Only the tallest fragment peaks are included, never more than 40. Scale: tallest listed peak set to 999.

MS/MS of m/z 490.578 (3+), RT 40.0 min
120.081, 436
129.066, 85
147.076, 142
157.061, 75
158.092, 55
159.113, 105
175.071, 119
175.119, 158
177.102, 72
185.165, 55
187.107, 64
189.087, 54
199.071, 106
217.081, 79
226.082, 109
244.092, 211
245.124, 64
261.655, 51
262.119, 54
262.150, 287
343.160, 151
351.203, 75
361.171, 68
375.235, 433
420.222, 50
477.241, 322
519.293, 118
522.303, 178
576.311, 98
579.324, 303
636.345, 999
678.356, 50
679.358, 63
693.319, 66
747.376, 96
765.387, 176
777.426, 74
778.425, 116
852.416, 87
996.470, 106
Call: SSSVLGSSEGGFLSR [99%]
PTMs: none; Formula: C61H100N18O24; Intensity explained: 77%; Bond coverage: 11 of 14; Observed mass: 1468.712 Da
Ions assigned:
120.081, 436 F immonium
129.066, 85 unassigned
147.076, 142 a2
157.061, 75 b2-H2O
158.092, 55 y1-NH3
159.113, 105 internal-SV-CO
175.071, 119 b2
175.119, 158 y1
177.102, 72 unassigned
185.165, 55 unassigned
187.107, 64 internal-SV
189.087, 54 internal-SE-CO
199.071, 106 internal-SE-H2O
217.081, 79 internal-SE
226.082, 109 unassigned
244.092, 211 b3-H2O
245.124, 64 y2-NH3
261.655, 51 y4^2
262.119, 54 internal-GGF
262.150, 287 y2
343.160, 151 b4-H2O
351.203, 75 unassigned
361.171, 68 b4
375.235, 433 y3
420.222, 50 unassigned
477.241, 322 unassigned
519.293, 118 unassigned
522.303, 178 y4
576.311, 98 unassigned
579.324, 303 y5
636.345, 999 y6
678.356, 50 unassigned
679.358, 63 unassigned
693.319, 66 unassigned
747.376, 96 y7-H2O
765.387, 176 y7
777.426, 74 unassigned
778.425, 116 unassigned
852.416, 87 y8
996.470, 106 y10

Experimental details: Species: Homo sapiens. Dissociation method: HCD.